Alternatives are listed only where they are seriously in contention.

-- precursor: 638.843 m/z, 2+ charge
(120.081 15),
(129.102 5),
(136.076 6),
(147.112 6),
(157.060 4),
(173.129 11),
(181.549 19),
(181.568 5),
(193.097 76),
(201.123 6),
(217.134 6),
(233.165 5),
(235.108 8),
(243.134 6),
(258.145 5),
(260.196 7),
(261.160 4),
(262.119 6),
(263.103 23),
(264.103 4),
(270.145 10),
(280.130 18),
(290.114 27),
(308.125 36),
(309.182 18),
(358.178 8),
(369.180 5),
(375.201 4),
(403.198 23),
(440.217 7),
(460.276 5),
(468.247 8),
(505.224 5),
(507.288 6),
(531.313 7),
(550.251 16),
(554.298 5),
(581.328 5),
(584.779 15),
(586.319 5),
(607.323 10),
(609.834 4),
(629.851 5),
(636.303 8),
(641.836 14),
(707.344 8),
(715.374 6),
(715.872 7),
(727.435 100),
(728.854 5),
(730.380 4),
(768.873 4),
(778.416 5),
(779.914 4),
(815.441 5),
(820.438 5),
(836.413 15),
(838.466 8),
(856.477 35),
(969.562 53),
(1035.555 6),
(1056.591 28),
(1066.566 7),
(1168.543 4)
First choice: [Carbamidomethyl]-YSLEPVAAELK
Certainty: more likely than not
Precursor neutral mass: 1275.671 Da
Assignments:
| m/z | ion |
|---|---|
| 147.112 | y1 |
| 260.196 | y2 |
| 460.276 | y4 |
| 531.313 | y5 |
| 727.435 | y7 |
| 856.477 | y8 |
| 969.562 | y9 |
| 1056.591 | y10 |
| 308.125 | b2 |
| 550.251 | b4 |
| 129.102 | y1-H2O |
| 838.466 | y8-H2O |
| 290.114 | b2-H2O |
| 403.198 | b3-H2O |
| 193.097 | a1 |
| 280.130 | a2 |
| 173.129 | int(SL-CO) |
| 201.123 | int(SL) |
| 243.134 | int(LE) |
| 468.247 | int(PVAAE) |
| 581.328 | int(PVAAEL) |
| 136.076 | Y immonium |

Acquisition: In terms of species, the sample is from Mus musculus. Sample details: strain: immortalized bone-marrow-derived macrophages (iBMDM); material: cells; genotype: wild type; treatment: Pam3CSK4 priming then transfected Kdo2-lipid A (double stimulation); time: 6 h priming then 24 h transfection. Cleavage enzyme: trypsin. Fragmentation by HCD; spectra measured on LTQ Orbitrap Elite.